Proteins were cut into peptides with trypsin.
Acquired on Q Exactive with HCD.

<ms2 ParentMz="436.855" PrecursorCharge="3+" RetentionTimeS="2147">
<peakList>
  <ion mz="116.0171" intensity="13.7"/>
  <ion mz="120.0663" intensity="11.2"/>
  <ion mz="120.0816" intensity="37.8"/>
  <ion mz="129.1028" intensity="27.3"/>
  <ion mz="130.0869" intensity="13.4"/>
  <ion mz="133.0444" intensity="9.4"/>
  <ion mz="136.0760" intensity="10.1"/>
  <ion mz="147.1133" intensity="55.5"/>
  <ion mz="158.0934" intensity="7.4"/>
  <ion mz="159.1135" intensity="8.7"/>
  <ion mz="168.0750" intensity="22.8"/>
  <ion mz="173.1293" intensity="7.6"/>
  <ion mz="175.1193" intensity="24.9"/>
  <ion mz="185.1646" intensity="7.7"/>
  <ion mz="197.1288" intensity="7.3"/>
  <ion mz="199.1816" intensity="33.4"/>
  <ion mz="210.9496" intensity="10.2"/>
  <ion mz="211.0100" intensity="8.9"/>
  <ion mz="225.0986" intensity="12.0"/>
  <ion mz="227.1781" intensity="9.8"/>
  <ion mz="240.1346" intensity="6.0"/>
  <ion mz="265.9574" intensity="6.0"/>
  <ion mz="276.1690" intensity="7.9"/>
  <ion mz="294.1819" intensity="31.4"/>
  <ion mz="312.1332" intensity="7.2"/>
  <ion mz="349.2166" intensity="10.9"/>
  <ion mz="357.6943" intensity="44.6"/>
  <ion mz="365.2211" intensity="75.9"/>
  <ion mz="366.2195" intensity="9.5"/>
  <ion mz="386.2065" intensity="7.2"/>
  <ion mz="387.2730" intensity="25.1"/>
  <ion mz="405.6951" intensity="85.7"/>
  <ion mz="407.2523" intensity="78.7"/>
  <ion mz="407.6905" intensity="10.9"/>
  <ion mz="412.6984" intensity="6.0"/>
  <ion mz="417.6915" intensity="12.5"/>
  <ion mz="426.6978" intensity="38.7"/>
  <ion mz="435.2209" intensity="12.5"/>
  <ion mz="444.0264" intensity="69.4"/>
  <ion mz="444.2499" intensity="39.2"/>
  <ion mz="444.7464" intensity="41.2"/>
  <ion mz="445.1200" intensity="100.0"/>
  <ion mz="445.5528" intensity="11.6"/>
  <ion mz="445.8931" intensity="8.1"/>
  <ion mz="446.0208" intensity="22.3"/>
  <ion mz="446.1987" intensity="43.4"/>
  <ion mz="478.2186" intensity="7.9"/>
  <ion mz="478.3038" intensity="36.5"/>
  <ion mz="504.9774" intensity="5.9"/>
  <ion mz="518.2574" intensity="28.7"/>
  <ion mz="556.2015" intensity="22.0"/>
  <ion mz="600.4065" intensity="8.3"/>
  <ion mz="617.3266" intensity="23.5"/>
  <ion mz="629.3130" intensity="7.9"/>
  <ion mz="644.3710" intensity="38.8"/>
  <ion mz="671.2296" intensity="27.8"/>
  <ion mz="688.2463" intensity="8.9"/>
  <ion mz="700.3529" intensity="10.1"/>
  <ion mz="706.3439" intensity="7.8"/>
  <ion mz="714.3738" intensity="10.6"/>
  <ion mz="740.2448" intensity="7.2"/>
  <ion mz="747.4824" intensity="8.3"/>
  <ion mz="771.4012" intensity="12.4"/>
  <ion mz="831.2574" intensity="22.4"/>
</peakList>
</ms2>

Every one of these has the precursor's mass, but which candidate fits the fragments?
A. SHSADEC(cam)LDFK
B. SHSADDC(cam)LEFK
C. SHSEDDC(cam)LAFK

Answer C: SHSEDDC(cam)LAFK. The matched b and y ions number 4 for A, 4 for B and 9 for C.

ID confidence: 0.99
Ion assignments: 120.0816 Imm-F, 129.1028 y1-H2O, 130.0869 y1-NH3, 133.0444 Imm-C(cam), 147.1133 y1, 225.0986 b2, 276.1690 y2-H2O, 294.1819 y2, 312.1332 b3, 365.2211 y3, 478.3038 y4, 556.2015 b5, 671.2296 b6, 831.2574 b7